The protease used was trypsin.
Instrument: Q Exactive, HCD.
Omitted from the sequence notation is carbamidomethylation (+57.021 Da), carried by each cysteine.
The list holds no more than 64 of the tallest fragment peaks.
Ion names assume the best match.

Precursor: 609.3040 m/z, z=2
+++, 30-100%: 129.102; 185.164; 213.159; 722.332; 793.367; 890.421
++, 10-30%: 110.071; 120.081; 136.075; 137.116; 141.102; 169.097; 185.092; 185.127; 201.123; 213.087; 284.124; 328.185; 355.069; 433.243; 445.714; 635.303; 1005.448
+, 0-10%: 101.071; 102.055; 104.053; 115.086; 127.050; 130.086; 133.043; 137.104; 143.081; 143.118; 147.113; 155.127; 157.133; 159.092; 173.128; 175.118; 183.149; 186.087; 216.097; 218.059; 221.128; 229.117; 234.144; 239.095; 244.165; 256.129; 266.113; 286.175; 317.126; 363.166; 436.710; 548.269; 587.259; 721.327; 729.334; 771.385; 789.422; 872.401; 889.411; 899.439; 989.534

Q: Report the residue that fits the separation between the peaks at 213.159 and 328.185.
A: The gap equals 115.026 and corresponds to aspartate (D), which has a residue mass of 115.027.

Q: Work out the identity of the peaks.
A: 890.42 [y8] | 185.16 [a2] | 722.33 [y6] | 793.37 [y7] | 213.16 [b2] | 185.13 [y1] | 1005.45 [y9] | 445.71 [y8 2+] | 433.24 [y3] | 141.10 [int(PA-CO)] | 169.10 [int(PA)] | 201.12 [int(LD-CO)] | 213.09 [int(DP)] | 120.08 [F immonium] | 185.09 [int(DP-CO)] | 635.30 [y5] | 328.19 [b3] | 284.12 [int(DPA)] | 229.12 [int(LD)] | 548.27 [y4] | 436.71 [y8-H2O 2+] | 286.18 [y2] | 256.13 [int(PAS)]

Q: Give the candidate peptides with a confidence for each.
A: {"VLDPASSDFTR(+10)": 0.99}

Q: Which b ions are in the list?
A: b2 and b3.